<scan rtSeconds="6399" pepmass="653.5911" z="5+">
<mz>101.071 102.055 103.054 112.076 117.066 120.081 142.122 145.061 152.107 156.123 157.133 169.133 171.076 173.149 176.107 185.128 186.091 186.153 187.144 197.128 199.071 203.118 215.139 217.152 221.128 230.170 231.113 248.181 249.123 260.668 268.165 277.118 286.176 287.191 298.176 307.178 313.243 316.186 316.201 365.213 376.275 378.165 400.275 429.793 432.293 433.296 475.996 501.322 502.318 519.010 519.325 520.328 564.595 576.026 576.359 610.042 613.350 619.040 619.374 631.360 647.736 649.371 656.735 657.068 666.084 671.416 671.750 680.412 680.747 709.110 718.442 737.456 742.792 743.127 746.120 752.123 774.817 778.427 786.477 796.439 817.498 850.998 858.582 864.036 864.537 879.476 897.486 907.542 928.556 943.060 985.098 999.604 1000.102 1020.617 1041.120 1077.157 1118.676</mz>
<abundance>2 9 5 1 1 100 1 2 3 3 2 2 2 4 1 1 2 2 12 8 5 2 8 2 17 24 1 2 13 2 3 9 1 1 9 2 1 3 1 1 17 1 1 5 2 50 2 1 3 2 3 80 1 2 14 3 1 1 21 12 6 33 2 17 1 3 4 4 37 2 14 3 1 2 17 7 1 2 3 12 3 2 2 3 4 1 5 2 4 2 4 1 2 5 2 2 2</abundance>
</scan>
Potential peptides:
1. [+229.1629]-GLTK[+229.1629]PLK[+229.1629]EGDEIALTLTFESGK[+229.1629]: 99%
Modifications: a TMT 6/10/11-plex tag on the N-terminus, a TMT 6/10/11-plex tag on K4, a TMT 6/10/11-plex tag on K7 and a TMT 6/10/11-plex tag on K22
Theoretical neutral mass: 3262.9200 Da
Intensity explained: 83%
Bonds covered: 18 of 21
Precursor neutral mass: 3262.919 Da
Specificity: one end was not made by the enzyme
Stretches of unproven order: P5-K7, G9-D10
Ions assigned: 376.275 is y1, 433.296 is y2, 217.152 is y2²⁺, 520.328 is y3, 260.668 is y3²⁺, 649.371 is y4, 796.439 is y5, 897.486 is y6, 287.191 is b1, 400.275 is b2, 501.322 is b3, 858.582 is b4, 429.793 is b4²⁺, 475.996 is b7³⁺, 519.010 is b8³⁺, 864.036 is b10²⁺, 576.359 is b10³⁺, 928.556 is b11²⁺, 619.374 is b11³⁺, 985.098 is b12²⁺, 657.068 is b12³⁺, 1020.617 is b13²⁺, 680.747 is b13³⁺, 1077.157 is b14²⁺, 718.442 is b14³⁺, 752.123 is b15³⁺, 502.318 is y3-H2O, 631.360 is y4-H2O, 316.186 is y4-H2O²⁺, 778.427 is y5-H2O, 879.476 is y6-H2O, 1118.676 is b15-H2O²⁺, 117.066 is int. SG-CO, 145.061 is int. SG, 157.133 is int. IA-CO, 185.128 is int. IA, 187.144 is int. LT-CO, 197.128 is int. LT-H2O, 215.139 is int. LT, 221.128 is int. TF-CO, 231.113 is int. TF-H2O, 249.123 is int. TF, 268.165 is int. ALT-H2O, 277.118 is int. FE, 286.176 is int. ALT, 378.165 is int. TFE, 102.055 is Imm-E, 120.081 is Imm-F, 230.170 is cleaved tag, 864.537 is b10²⁺ M+1

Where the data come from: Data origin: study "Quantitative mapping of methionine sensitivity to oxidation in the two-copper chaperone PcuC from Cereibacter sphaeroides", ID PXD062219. The sample was prepared from Cereibacter sphaeroides. Purified PcuC oxidised with H2 18O2 or oxaziridine probe, trypsin/Lys-C digested, TMT 6-plex labelled and pooled, desalted; nano-LC C18 (PepMap) gradient, Q Exactive Plus DDA Top10. Sample details: material: purified recombinant protein (PcuC). The peptides result from digestion with trypsin.